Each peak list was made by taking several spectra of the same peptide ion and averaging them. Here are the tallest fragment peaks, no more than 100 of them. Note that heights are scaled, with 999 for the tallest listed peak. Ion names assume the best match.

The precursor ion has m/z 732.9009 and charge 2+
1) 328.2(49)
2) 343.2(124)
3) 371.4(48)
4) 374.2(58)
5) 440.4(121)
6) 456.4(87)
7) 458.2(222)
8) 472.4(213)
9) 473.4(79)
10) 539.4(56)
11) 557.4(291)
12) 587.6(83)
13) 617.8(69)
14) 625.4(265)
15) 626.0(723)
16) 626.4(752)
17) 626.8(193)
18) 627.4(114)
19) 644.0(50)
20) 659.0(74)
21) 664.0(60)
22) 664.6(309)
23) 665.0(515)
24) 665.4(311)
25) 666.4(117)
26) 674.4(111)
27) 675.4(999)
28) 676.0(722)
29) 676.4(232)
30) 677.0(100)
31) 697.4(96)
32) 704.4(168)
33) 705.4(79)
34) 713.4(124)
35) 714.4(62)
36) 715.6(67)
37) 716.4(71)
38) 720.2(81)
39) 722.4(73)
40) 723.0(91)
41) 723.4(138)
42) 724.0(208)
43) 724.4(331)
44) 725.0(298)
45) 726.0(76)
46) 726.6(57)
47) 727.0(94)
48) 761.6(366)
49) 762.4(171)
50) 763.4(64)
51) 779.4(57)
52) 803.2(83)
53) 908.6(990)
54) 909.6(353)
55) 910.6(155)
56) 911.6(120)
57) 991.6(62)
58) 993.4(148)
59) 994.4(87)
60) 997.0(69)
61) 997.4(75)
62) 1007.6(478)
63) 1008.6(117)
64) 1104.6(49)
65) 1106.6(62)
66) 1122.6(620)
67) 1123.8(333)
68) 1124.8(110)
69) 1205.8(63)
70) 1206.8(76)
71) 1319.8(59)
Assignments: {"y4": 472.4, "y5 +D": 587.6, "y6 +S": 674.4, "y7 +S": 761.6, "y8 +F": 908.6, "y9 +V": 1007.6, "y10 +D": 1122.6, "y11^2 +K": 626.0, "y12^2 +V": 675.4, "b3 +DVK": 343.2, "b4 +D": 458.2, "b5 +V": 557.4, "b6 +F": 704.4, "b9 +SSD": 993.4, "b11 +VL": 1205.8, "y10-18": 1104.6, "b5-18": 539.4, "p-18^2": 724.0, "y4 isotope": 473.4, "b6 isotope": 705.4, "y7 isotope": 762.4, "y8 isotope": 909.6, "b9 isotope": 994.4, "y9 isotope": 1008.6}
Proposed sequence: DVKDVFSSDVLLK
P(correct): 99%
Mods: none; Molecular formula: C66H109N15O22; Bonds covered: 10 of 12

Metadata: Sample origin: Danio rerio. Fragment ions were generated by CID. Fragment tolerance: 0.5 m/z.